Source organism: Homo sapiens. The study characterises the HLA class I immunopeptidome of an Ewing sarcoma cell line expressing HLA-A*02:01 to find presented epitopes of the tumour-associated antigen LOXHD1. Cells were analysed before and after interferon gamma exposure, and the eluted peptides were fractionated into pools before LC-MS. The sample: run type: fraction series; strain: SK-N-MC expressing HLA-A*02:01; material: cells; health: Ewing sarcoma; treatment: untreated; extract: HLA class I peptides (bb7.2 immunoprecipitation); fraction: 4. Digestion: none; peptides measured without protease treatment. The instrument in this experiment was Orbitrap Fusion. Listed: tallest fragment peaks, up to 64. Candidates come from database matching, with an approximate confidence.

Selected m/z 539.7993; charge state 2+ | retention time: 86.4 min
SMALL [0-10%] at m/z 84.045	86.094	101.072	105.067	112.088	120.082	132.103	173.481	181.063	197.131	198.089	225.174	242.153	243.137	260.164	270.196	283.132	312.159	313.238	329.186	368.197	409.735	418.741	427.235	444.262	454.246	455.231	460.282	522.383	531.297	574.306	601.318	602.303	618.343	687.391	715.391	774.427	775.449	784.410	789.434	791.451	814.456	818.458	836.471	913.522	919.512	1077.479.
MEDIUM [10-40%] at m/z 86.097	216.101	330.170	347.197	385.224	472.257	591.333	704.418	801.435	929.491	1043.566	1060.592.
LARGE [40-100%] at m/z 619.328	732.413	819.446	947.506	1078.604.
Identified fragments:
y1+ +L 132.10
y2+ +Q 260.16
y3+ +S 347.20
y4+ +L 460.28
b2+ +RL 270.20
b3+ +D 385.22
b4+ +S 472.26
b5+ +F 619.33
b6+ +L 732.41
b7+ +S 819.45
b8+ +Q 947.51
y2-H2O+ 242.15
y2-NH3+ 243.14
y3-H2O+ 329.19
y3-NH3+ 330.17
b3-NH3+ 368.20
b4-H2O+ 454.25
b4-NH3+ 455.23
b5-H2O+ 601.32
b5-NH3+ 602.30
b6-NH3+ 715.39
b7-H2O+ 801.44
b8-H2O+ 929.49
a4+ 444.26
a5+ 591.33
a6+ 704.42
a7+ 791.45
a8+ 919.51
precursor-NH3++ 531.30
precursor+ 1078.60
int(SQ-H2O) 198.09
int(SQ) 216.10
imm Q-NH3 84.05
imm L/I 86.10
imm Q 101.07
imm R-NH3 112.09
imm F 120.08
ID: RLDSFLSQL (almost certain, 99%)
Share of listed intensity explained: 87% | Cleavages seen: 7 of 8 | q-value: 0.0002 | From protein: PAK4-inhibitor INKA1 (INKA1, Q96EL1) | Species: Homo sapiens | Measured neutral mass: 1077.584 Da | Residues the ladder does not order: R1-L2